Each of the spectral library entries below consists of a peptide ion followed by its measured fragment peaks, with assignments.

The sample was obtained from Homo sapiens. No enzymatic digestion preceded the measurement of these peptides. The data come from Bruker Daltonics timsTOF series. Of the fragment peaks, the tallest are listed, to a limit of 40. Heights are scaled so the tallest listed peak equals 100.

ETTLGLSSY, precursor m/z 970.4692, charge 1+
<pre>
300.117: 12
314.129: 28
327.157: 14
344.164: 12
356.147: 27 [y3]
382.171: 21
401.198: 17
427.213: 24 [b4-H2O]
445.223: 12 [b4]
451.247: 13
466.223: 36
470.214: 19
484.233: 100 [b5-H2O]
490.230: 13
502.245: 30 [b5]
509.192: 11
513.285: 20
526.244: 18 [y5]
544.250: 15
554.302: 13
571.304: 26
579.311: 29
587.339: 24 [a6]
597.320: 17 [b6-H2O]
598.329: 53
615.331: 45 [b6]
639.328: 29 [y6]
648.317: 13
666.354: 13
672.304: 17
674.358: 14 [a7]
684.354: 26 [b7-H2O]
702.353: 13 [b7]
711.365: 15
735.364: 11
740.375: 12 [y7]
753.373: 14
771.376: 20 [b8-H2O]
823.413: 17 [y8-H2O]
953.489: 49
</pre>
Reliability: 99%